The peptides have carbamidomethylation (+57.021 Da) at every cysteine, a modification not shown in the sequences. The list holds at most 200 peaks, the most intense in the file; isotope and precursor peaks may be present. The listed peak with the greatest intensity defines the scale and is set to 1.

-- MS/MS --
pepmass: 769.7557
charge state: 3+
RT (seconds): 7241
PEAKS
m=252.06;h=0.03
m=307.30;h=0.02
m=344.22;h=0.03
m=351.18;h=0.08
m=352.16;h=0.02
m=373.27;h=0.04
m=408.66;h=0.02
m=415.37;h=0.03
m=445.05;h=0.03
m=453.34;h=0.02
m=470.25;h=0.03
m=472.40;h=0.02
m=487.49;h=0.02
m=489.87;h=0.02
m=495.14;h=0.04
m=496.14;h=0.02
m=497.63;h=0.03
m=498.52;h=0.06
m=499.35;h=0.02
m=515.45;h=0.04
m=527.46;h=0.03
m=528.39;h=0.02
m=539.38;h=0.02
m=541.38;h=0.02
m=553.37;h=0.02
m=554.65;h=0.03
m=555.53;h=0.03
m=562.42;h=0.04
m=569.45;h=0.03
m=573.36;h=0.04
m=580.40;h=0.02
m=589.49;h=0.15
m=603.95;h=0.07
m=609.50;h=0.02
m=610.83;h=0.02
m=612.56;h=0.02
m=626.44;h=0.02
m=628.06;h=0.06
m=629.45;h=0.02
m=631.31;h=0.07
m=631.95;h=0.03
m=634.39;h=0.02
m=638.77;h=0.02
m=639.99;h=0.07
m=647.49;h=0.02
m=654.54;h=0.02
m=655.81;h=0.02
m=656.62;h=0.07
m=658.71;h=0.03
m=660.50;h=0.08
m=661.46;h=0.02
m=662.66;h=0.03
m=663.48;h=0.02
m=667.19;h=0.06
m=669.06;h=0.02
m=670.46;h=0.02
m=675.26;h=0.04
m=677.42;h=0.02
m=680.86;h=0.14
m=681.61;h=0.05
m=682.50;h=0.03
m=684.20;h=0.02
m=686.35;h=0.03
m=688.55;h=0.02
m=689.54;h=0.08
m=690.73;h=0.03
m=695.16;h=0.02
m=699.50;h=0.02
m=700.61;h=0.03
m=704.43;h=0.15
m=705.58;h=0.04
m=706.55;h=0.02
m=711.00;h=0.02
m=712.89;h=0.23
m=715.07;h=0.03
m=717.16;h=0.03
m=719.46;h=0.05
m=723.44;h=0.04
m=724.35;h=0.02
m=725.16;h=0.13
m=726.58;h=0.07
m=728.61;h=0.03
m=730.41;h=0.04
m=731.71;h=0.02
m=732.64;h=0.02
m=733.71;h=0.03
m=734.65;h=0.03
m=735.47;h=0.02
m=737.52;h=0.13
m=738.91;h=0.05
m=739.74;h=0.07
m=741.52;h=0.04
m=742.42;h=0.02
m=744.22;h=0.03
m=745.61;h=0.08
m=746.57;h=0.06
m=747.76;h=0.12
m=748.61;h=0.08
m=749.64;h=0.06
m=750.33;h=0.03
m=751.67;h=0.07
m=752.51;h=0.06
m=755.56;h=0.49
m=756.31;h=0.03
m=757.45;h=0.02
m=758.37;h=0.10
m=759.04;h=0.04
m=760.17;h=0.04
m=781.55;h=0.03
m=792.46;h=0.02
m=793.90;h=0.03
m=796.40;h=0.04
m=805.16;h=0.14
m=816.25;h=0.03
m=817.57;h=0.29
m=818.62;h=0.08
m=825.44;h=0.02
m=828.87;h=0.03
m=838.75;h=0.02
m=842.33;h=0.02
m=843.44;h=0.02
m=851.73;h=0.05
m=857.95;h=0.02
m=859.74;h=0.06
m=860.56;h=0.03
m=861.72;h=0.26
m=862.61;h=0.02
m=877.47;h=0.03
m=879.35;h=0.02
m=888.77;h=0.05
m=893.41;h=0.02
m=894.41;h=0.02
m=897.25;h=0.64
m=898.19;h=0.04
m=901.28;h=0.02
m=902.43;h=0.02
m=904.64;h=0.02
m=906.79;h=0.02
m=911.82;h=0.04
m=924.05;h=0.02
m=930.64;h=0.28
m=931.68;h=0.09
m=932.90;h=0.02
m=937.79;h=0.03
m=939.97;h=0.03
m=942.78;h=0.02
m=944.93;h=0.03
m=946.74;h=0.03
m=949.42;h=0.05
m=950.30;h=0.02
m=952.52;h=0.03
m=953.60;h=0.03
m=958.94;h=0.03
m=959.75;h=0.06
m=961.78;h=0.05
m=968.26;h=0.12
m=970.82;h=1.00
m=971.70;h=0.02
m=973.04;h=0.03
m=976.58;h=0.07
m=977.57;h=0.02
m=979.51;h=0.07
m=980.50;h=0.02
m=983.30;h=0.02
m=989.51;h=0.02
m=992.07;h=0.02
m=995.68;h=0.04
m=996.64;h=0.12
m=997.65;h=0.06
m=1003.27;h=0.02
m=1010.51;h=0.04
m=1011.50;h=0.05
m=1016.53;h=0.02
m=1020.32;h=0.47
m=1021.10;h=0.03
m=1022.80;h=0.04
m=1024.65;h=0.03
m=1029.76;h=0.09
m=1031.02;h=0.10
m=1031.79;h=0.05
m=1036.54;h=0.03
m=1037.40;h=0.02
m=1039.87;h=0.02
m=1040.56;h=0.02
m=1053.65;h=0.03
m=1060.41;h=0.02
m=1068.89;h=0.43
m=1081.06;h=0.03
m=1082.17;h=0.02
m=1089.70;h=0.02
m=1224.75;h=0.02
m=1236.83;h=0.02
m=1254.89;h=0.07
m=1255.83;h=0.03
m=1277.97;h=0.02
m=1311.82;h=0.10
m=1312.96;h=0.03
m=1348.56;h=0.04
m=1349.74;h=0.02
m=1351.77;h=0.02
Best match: (carb)-KPVFAICHGPQVLIDTDLLK (confidence 0.65); else K(carb)PVFAICHGPQVLIDTDLLK (confidence 0.25)
Organism: Bacillus subtilis
Fragment annotation (best match): 589.49: y5, 704.43: y6, 817.57: y7, 930.64: y8, 1029.76: y9, 1254.89: y11, 1311.82: y12, 725.16: y13^2+, 805.16: y14^2+, 861.72: y15^2+, 897.25: y16^2+, 970.82: y17^2+, 1020.32: y18^2+, 1068.89: y19^2+, 712.89: y19^3+, 699.50: b6, 996.64: b8, 1053.65: b9, 968.26: b17^2+, 705.58: y6 M+1, 818.62: y7 M+1, 931.68: y8 M+1, 997.65: b8 M+1, 1255.83: y11 M+1, 1312.96: y12 M+1

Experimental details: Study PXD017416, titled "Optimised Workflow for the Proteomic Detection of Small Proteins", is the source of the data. The material is from Bacillus subtilis subsp. subtilis str. 168. Sample conditions: strain: 168 trp+; material: cells; extract: Lys-C digest; method: LTQ Orbitrap Elite, CID. The fragments were produced by CID. The fragment scans are low resolution (about ±0.5 m/z).